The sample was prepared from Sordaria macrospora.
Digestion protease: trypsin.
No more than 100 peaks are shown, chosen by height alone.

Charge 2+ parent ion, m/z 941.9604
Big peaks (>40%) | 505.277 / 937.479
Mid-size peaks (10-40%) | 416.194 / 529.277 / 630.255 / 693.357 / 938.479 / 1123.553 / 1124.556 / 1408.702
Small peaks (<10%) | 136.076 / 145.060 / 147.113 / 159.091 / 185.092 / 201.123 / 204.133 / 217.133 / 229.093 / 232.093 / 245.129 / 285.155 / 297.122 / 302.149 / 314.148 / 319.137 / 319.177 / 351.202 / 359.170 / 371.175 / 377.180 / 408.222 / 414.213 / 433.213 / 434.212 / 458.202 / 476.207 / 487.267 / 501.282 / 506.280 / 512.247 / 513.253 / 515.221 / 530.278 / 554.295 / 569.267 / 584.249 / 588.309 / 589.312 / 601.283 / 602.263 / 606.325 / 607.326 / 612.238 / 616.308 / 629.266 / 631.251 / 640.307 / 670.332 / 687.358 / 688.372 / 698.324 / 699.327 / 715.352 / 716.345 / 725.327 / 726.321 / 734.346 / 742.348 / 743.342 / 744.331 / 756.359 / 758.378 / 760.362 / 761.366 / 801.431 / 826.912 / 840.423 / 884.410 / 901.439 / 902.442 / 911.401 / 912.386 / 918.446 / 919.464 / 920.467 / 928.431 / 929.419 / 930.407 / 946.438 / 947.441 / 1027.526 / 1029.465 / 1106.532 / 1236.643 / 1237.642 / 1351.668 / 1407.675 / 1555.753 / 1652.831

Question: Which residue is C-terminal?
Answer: That is lysine (K).

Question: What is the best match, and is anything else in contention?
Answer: {"SGSPFGNLWPFSTPGFGK": "99%"}

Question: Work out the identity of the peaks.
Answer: [(145.060, "b2"), (147.113, "y1"), (159.091, "imm(W)"), (185.092, "SP internal"), (204.133, "y2"), (217.133, "PF-28 internal"), (232.093, "b3"), (245.129, "PF internal"), (285.155, "GNL internal"), (302.149, "PFG internal"), (319.137, "FGN internal"), (351.202, "y3"), (359.170, "PGFG internal"), (408.222, "y4"), (414.213, "NLW internal"), (416.194, "PFGN internal"), (458.202, "b5-18"), (476.207, "b5"), (505.277, "y5"), (506.280, "y5+i"), (515.221, "b6-18"), (529.277, "PFGNL internal"), (530.278, "PFGNL internal+i"), (588.309, "y6-18"), (589.312, "y6-18+i"), (606.325, "y6"), (607.326, "y6+i"), (629.266, "b7-18"), (630.255, "b7-17"), (693.357, "y7"), (715.352, "PFGNLW internal"), (742.348, "b8-18"), (743.342, "b8-17"), (760.362, "b8"), (761.366, "b8+i"), (840.423, "y8"), (918.446, "a9"), (919.464, "y9-18"), (920.467, "y9-18+i"), (928.431, "b9-18"), (929.419, "b9-17"), (937.479, "y9"), (938.479, "y9+i"), (946.438, "b9"), (947.441, "b9+i"), (1106.532, "y10-17"), (1123.553, "y10"), (1124.556, "y10+i"), (1236.643, "y11")]

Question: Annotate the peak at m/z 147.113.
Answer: The signal at m/z 147.113 is annotated y1: the last residue (K), charge 1+.

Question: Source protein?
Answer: Uncharacterized protein (SMACR_06019, A0A8S8ZE24), residues 231 to 248.

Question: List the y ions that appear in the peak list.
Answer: y1, y2, y3, y4, y5, y6, y7, y8, y9, y10 and y11.

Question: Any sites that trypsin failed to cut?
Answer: The peptide contains none.